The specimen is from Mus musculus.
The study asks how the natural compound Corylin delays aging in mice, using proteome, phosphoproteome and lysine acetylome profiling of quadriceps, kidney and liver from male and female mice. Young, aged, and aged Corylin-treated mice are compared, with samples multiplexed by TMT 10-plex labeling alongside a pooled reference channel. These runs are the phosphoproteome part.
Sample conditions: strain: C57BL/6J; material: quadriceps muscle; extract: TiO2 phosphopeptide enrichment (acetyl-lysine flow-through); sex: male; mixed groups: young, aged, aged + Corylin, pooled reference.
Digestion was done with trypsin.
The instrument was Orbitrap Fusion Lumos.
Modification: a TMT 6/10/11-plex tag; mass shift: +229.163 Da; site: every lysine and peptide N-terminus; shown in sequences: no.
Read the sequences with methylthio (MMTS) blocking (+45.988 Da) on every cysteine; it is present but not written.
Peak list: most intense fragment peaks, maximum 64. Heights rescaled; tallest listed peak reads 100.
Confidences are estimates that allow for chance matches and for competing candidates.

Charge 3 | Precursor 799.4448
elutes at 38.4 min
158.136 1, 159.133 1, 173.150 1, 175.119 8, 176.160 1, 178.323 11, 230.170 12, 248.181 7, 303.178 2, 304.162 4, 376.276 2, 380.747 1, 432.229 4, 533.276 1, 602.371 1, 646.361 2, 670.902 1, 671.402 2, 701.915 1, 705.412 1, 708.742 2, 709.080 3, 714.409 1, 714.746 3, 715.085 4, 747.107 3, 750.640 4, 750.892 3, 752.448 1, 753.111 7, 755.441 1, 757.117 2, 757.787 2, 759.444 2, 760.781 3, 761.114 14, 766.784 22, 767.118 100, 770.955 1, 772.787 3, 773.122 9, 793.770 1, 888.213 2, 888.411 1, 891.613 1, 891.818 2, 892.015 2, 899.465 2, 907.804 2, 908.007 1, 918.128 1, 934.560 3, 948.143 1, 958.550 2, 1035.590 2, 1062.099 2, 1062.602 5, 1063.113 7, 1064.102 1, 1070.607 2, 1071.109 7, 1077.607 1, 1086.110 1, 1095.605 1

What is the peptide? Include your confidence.
SDTLISKHS[Phospho]ELKDR
Confidence in the match: near certain, 99%

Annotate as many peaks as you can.
- p-H3PO4+++, 766.784
- whole tag, 230.170
- y1, 175.119
- b2, 432.229
- y6-H3PO4, 958.550
- b4, 646.361
- b8++ M+1, 671.402
- b5, 759.444
- p-NH3+++, 793.770
- b8++, 670.902
- b9-H3PO4++, 705.412
- y4++, 380.747
- b3, 533.276
- b7++, 602.371
- y7-H3PO4, 1095.605

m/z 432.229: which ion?
Peak at m/z 432.229, assigned b2: the first 2 residues (SD), charge 1+.

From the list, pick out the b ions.
b2, b3, b4, b5, b7 and b8.

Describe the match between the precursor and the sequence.
Theoretical m/z = 799.4433, thus error = +1.9 ppm.